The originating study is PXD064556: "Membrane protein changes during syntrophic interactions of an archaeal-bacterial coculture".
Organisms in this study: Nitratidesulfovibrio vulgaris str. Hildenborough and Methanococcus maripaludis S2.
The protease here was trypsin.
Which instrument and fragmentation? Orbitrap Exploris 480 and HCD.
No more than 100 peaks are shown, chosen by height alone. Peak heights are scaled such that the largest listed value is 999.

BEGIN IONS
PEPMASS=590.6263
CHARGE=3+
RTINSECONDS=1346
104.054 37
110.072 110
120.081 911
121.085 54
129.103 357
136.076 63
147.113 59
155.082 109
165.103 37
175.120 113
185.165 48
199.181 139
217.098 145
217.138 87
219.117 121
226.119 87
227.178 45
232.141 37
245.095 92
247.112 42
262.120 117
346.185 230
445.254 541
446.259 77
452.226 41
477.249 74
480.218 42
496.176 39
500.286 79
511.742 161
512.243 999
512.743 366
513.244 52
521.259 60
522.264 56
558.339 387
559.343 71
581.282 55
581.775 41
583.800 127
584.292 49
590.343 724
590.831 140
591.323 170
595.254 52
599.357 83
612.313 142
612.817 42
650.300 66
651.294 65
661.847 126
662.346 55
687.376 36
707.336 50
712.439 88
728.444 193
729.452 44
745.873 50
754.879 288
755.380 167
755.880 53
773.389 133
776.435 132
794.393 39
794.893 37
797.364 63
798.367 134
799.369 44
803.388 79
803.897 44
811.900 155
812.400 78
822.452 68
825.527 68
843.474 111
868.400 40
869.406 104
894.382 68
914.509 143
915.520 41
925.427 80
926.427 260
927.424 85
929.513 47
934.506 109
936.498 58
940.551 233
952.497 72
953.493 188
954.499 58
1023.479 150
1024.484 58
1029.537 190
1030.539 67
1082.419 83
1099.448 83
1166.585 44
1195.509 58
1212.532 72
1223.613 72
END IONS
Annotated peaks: y1 at 175.120 | y2 at 232.141 | y3 at 346.185 | y4 at 445.254 | y5 at 558.339 | y7 at 728.444 | y8 at 843.474 | y9 at 914.509 | y10 at 1029.537 | y11 2+ at 583.800 | y12 at 1223.613 | y12 2+ at 612.313 | y13 2+ at 661.847 | y15 2+ at 754.879 | y16 2+ at 811.900 | b2 at 262.120 | b11 at 1099.448 | b12 at 1212.532 | y15-H2O 2+ at 745.873 | y16-NH3 2+ at 803.388 | b2-NH3 at 245.095 | b11-NH3 at 1082.419 | b12-NH3 at 1195.509 | LI-CO internal at 199.181 | LI internal at 227.178 | Imm-H at 110.072 | Imm-F at 120.081 | Imm-F isotope at 121.085 | y4 isotope at 446.259 | y5 isotope at 559.343 | y12 2+ isotope at 612.817 | y13 2+ isotope at 662.346 | y7 isotope at 729.452 | y15 2+ isotope at 755.380 | y15 2+ 2nd isotope at 755.880 | y16 2+ isotope at 812.400 | y9 isotope at 915.520 | y10 isotope at 1030.539
Leading candidate: FNGEVGHDADGLIVNGR
Reliability: 99%
Formula: C75H116N24O26
Monoisotopic mass: 1768.8493 Da
Intensity explained: 43%
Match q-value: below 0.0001
Source protein: Glyceraldehyde-3-phosphate dehydrogenase (gap-2, Q72A53)
Protein positions: 54-70
Taxon: Nitratidesulfovibrio vulgaris
Another precursor seems to contribute: LKDLIVPVER (2+), giving y4 at 500.286 | y5 at 599.357 | y6 at 712.439 | y7 at 825.527 | y8 at 940.551